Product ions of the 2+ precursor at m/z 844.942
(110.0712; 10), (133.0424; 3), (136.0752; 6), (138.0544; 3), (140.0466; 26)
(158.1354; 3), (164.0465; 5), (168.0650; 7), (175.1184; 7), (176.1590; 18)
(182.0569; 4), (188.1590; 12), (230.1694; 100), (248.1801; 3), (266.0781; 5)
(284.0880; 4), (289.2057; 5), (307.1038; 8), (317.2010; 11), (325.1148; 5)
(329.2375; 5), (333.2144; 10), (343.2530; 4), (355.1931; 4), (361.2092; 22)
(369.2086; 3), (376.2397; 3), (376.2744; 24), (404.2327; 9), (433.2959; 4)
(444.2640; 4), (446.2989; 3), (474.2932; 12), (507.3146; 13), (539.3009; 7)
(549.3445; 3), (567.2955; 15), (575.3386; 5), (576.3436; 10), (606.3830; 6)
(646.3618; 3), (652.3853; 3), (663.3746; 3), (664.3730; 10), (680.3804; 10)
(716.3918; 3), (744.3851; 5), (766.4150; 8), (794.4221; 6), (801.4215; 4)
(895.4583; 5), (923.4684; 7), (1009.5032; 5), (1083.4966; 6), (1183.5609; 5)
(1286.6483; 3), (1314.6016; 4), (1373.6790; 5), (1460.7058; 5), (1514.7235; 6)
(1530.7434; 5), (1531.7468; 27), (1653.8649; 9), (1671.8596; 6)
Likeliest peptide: [+229.1629]-SSYLNEC[+57.0215]VMK[+229.1629] (0.99)
Calculated monoisotopic mass: 1687.8679 Da
Bond coverage: 9 of 9
Neutral mass: 1687.869 Da
Stretches of unproven order: none
Ions assigned:
(110.0712; 10) (none), (133.0424; 3) (C(cam) immonium), (136.0752; 6) (Y immonium), (138.0544; 3) (none), (140.0466; 26) (none)
(158.1354; 3) (none), (164.0465; 5) (none), (168.0650; 7) (none), (175.1184; 7) (none), (176.1590; 18) (none)
(182.0569; 4) (none), (188.1590; 12) (none), (230.1694; 100) (tag ion), (248.1801; 3) (none), (266.0781; 5) (none)
(284.0880; 4) (none), (289.2057; 5) (a1), (307.1038; 8) (none), (317.2010; 11) (b1), (325.1148; 5) (none)
(329.2375; 5) (none), (333.2144; 10) (none), (343.2530; 4) (none), (355.1931; 4) (none), (361.2092; 22) (none)
(369.2086; 3) (none), (376.2397; 3) (a2), (376.2744; 24) (y1), (404.2327; 9) (b2), (433.2959; 4) (none)
(444.2640; 4) (none), (446.2989; 3) (none), (474.2932; 12) (none), (507.3146; 13) (y2), (539.3009; 7) (a3)
(549.3445; 3) (none), (567.2955; 15) (b3), (575.3386; 5) (none), (576.3436; 10) (none), (606.3830; 6) (y3)
(646.3618; 3) (none), (652.3853; 3) (a4), (663.3746; 3) (none), (664.3730; 10) (none), (680.3804; 10) (b4)
(716.3918; 3) (none), (744.3851; 5) (none), (766.4150; 8) (y4), (794.4221; 6) (b5), (801.4215; 4) (none)
(895.4583; 5) (y5), (923.4684; 7) (b6), (1009.5032; 5) (y6), (1083.4966; 6) (b7), (1183.5609; 5) (none)
(1286.6483; 3) (none), (1314.6016; 4) (none), (1373.6790; 5) (none), (1460.7058; 5) (none), (1514.7235; 6) (none)
(1530.7434; 5) (none), (1531.7468; 27) (none), (1653.8649; 9) (none), (1671.8596; 6) (none)

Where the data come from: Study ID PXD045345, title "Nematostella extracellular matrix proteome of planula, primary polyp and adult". Organism(s): Nematostella vectensis. Sample conditions: material: decellularized mesoglea (extracellular matrix). The digestion used trypsin. Measurements were performed with Q Exactive as the instrument.